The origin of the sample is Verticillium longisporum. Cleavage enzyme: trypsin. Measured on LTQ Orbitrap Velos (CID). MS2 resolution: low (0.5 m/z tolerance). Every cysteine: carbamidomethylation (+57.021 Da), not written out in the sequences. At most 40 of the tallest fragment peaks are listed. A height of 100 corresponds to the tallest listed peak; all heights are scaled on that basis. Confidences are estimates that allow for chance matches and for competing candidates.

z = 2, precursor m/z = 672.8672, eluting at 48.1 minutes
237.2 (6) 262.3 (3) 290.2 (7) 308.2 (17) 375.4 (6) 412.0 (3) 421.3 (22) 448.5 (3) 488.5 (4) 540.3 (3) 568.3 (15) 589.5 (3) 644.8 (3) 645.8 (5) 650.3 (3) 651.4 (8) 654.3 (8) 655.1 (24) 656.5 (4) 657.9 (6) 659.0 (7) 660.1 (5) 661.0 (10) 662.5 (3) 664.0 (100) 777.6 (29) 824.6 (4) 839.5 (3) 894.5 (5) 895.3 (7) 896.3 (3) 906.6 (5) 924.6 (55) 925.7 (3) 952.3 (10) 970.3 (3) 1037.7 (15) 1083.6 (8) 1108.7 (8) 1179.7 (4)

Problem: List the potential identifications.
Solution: [+27.9949]-HAALFTSTLLSR (85%)

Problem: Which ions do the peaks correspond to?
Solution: 237.2 (b2) | 262.3 (y2) | 290.2 (b3-H2O) | 308.2 (b3) | 375.4 (y3) | 421.3 (b4) | 488.5 (y4) | 540.3 (a5) | 568.3 (b5) | 589.5 (y5) | 651.4 (b6-H2O) | 664.0 (precursor-H2O^2+) | 777.6 (y7) | 839.5 (b8-H2O) | 906.6 (y8-H2O) | 924.6 (y8) | 925.7 (y8 isotope) | 1037.7 (y9) | 1083.6 (b10) | 1108.7 (y10) | 1179.7 (y11)

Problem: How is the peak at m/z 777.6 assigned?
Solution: The signal at m/z 777.6 corresponds to y7, namely the last 7 residues (TSTLLSR), charge 1+.

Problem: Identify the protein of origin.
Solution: Thiamine thiazole synthase (HYQ45_003378, A0A8I2ZVA5), residues 184 to 195; number of other genes with the same peptide: 5.

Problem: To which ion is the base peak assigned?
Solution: The signal at m/z 664.0 is annotated precursor-H2O^2+: the whole peptide after loss of water.

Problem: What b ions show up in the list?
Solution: b2, b3, b4, b5 and b10.